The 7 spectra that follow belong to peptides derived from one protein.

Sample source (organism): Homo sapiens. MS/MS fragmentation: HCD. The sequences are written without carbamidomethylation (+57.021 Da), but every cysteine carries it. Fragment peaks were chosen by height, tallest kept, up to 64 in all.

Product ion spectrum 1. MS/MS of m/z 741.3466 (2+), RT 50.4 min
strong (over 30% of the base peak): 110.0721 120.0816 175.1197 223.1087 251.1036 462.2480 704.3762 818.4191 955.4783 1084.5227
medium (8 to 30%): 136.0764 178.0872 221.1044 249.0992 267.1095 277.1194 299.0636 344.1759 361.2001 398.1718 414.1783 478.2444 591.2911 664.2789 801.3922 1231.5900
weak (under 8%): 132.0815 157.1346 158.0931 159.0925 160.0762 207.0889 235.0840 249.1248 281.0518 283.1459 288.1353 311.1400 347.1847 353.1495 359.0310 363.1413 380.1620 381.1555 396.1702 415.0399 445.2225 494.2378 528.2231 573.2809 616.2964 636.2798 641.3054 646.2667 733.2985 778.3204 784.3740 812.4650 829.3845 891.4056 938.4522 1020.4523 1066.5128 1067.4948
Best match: SYFEHNLETWR - 99%
Ions assigned:
H immonium 110.0721
F immonium 120.0816
Y immonium 136.0764
y1-NH3 158.0931
W immonium 159.0925
y1 175.1197
a2 223.1087
EH-H2O internal 249.0992
FE-CO internal 249.1248
b2 251.1036
EH internal 267.1095
FE internal 277.1194
YF-CO internal 283.1459
TW internal 288.1353
YF internal 311.1400
y2-NH3 344.1759
y2 361.2001
EHN-H2O internal 363.1413
b3-H2O 380.1620
EHN internal 381.1555
FEH-H2O internal 396.1702
b3 398.1718
FEH internal 414.1783
y3-NH3 445.2225
y3 462.2480
y7++ 478.2444
EHNL internal 494.2378
FEHN internal 528.2231
y4-H2O 573.2809
y4 591.2911
y9++ 616.2964
a5 636.2798
b5-H2O 646.2667
b5 664.2789
y5 704.3762
b6 778.3204
y6-NH3 801.3922
y6 818.4191
b7 891.4056
y7-NH3 938.4522
y7 955.4783
b8 1020.4523
y8-H2O 1066.5128
y8-NH3 1067.4948
y8 1084.5227
y9 1231.5900

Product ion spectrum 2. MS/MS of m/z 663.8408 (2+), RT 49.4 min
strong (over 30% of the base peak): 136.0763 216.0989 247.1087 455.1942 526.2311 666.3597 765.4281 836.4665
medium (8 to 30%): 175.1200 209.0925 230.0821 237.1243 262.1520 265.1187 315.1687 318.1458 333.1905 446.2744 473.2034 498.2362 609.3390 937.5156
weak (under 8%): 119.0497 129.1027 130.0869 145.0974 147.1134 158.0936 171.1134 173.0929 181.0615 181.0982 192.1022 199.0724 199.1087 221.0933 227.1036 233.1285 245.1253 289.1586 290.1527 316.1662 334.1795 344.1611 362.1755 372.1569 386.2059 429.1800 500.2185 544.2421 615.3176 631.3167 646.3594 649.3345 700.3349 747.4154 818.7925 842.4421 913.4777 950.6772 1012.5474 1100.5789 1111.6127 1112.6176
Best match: EPYTAVGYLASR - 99%
Ions assigned:
Y immonium 136.0763
TA-CO internal 145.0974
y1-NH3 158.0936
AV internal 171.1134
TA internal 173.0929
y1 175.1200
a2 199.1087
b2-H2O 209.0925
GY internal 221.0933
b2 227.1036
YT-CO internal 237.1243
y2-NH3 245.1253
YT-H2O internal 247.1087
y2 262.1520
YT internal 265.1187
y3-NH3 316.1662
y3 333.1905
GYL internal 334.1795
a3 362.1755
b3-H2O 372.1569
y4 446.2744
b4-H2O 473.2034
b5-H2O 544.2421
y5 609.3390
y6-NH3 649.3345
y6 666.3597
b7-H2O 700.3349
y7-H2O 747.4154
y7 765.4281
y8 836.4665
y9 937.5156
y10 1100.5789

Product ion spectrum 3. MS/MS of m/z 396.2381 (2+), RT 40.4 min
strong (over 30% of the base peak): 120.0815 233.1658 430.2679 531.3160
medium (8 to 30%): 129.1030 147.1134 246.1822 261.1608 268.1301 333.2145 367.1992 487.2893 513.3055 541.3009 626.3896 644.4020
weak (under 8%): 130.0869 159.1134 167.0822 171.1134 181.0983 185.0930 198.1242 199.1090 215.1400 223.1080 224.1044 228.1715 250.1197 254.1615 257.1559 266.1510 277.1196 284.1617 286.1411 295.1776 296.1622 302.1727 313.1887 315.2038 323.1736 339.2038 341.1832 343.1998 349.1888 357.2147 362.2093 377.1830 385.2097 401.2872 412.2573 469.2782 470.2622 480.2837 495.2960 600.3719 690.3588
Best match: FLTPSVK - 99%
Ions assigned:
F immonium 120.0815
y1-H2O 129.1030
y1-NH3 130.0869
y1 147.1134
PS-H2O internal 167.0822
TP-CO internal 171.1134
TP-H2O internal 181.0983
PS internal 185.0930
TP internal 199.1090
LT internal 215.1400
y2-H2O 228.1715
a2 233.1658
y2 246.1822
y5-H2O++ 257.1559
b2 261.1608
PSV-H2O internal 266.1510
TPS-H2O internal 268.1301
PSV internal 284.1617
TPS internal 286.1411
y3-H2O 315.2038
y3 333.2145
b3 362.2093
TPSV internal 385.2097
y4-H2O 412.2573
y4 430.2679
y5-H2O 513.3055
y5 531.3160
y6-H2O 626.3896
y6 644.4020

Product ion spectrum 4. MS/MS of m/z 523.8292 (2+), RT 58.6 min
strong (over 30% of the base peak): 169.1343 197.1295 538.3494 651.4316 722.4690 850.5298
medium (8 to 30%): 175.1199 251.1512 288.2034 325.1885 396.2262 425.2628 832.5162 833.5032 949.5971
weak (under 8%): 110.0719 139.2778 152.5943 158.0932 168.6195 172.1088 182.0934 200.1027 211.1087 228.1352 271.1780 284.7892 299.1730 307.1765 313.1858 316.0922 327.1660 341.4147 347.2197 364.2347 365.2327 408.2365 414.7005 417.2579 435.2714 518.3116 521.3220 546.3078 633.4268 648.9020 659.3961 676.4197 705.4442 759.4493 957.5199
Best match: PVQALLHLR - 99%
Ions assigned:
H immonium 110.0719
y1-NH3 158.0932
a2 169.1343
QA-CO internal 172.1088
y1 175.1199
b2 197.1295
QA internal 200.1027
VQ internal 228.1352
LH internal 251.1512
y2-NH3 271.1780
y2 288.2034
VQA internal 299.1730
b3-H2O 307.1765
QAL internal 313.1858
b3 325.1885
LLH internal 364.2347
b4 396.2262
y3-NH3 408.2365
y7-NH3++ 417.2579
y3 425.2628
ALLH internal 435.2714
y4-NH3 521.3220
y4 538.3494
y5 651.4316
y6-NH3 705.4442
y6 722.4690
b7 759.4493
y7-NH3 833.5032
y7 850.5298
y8 949.5971

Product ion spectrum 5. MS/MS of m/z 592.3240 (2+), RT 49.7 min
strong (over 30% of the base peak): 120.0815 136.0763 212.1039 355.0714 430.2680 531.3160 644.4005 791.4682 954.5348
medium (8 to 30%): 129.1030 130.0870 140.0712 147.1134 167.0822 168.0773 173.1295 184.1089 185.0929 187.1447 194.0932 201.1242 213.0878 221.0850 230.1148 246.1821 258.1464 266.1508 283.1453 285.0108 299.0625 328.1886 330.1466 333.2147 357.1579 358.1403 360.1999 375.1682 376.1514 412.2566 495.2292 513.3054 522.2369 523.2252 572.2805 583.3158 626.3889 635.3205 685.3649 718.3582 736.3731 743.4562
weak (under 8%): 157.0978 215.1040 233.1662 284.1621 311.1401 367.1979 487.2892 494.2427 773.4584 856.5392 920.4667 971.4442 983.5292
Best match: QTYFLTPSVK - 99%
Ions assigned:
F immonium 120.0815
y1-H2O 129.1030
y1-NH3 130.0870
Y immonium 136.0763
y1 147.1134
PS-CO internal 157.0978
PS-H2O internal 167.0822
PS internal 185.0929
b2-H2O 212.1039
b2-NH3 213.0878
b2 230.1148
y2 246.1821
PSV-H2O internal 266.1508
YF-CO internal 283.1453
PSV internal 284.1621
YF internal 311.1401
y3 333.2147
b3-H2O 375.1682
b3-NH3 376.1514
y4-H2O 412.2566
y4 430.2680
y5-H2O 513.3054
b4-H2O 522.2369
b4-NH3 523.2252
y5 531.3160
parent-H2O++ 583.3158
y6-H2O 626.3889
b5-H2O 635.3205
y6 644.4005
b6-H2O 736.3731
y7-H2O 773.4584
y7 791.4682
y8 954.5348

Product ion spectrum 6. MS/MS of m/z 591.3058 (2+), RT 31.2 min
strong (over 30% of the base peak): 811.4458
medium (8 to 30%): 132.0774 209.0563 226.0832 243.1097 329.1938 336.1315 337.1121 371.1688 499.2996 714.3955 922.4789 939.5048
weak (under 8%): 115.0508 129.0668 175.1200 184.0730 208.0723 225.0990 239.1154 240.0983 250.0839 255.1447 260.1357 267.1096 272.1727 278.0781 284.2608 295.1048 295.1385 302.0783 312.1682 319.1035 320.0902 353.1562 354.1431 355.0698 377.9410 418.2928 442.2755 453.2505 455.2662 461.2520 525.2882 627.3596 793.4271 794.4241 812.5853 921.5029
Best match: NQQPSQGLGPR - 99%
Ions assigned:
y1 175.1200
b2-H2O 225.0990
b2-NH3 226.0832
b2 243.1097
y2-NH3 255.1447
y2 272.1727
y3-NH3 312.1682
y3 329.1938
b3-H2O 353.1562
b3-NH3 354.1431
b3 371.1688
y4 442.2755
y9-H2O++ 461.2520
y5 499.2996
y6 627.3596
y7 714.3955
y8-H2O 793.4271
y8-NH3 794.4241
y8 811.4458
y9-NH3 922.4789
y9 939.5048

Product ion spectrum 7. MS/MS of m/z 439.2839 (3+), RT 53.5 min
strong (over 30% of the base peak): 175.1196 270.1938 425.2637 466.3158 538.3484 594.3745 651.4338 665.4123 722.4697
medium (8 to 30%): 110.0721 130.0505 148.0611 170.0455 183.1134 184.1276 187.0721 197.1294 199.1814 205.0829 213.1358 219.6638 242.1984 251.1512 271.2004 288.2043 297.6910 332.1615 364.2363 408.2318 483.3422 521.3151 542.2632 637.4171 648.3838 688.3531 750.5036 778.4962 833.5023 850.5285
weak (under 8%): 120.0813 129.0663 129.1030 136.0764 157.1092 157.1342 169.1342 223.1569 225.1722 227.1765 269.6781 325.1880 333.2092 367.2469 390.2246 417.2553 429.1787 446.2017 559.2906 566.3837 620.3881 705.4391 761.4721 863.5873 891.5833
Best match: RIPVQALLHLR - 99%
Ions assigned:
H immonium 110.0721
y1-H2O 157.1092
PV-CO internal 169.1342
y1 175.1196
b3++ 184.1276
PV internal 197.1294
LL-CO internal 199.1814
y3++ 213.1358
LH-CO internal 223.1569
LL internal 227.1765
a2 242.1984
LH internal 251.1512
y4++ 269.6781
b2 270.1938
y2 288.2043
b5++ 297.6910
PVQ internal 325.1880
b6++ 333.2092
LLH internal 364.2363
b3 367.2469
y7-NH3++ 417.2553
y3 425.2637
b4 466.3158
y4 538.3484
a5 566.3837
b5 594.3745
a6 637.4171
b6-NH3 648.3838
y5 651.4338
b6 665.4123
y6-NH3 705.4391
y6 722.4697
a7 750.5036
b7-NH3 761.4721
b7 778.4962
y7-NH3 833.5023
y7 850.5285
a8 863.5873
b8 891.5833

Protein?
Guanine nucleotide-binding protein-like 1 (GNL1, P36915).

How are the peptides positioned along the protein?
NQQPSQGLGPR (64-74), SYFEHNLETWR (169-179), QTYFLTPSVK (399-408), FLTPSVK (402-408), EPYTAVGYLASR (439-450), RIPVQALLHLR (450-460), PVQALLHLR (452-460).

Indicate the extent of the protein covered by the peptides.
The protein has 607 residues and they cover 54 of them (9%).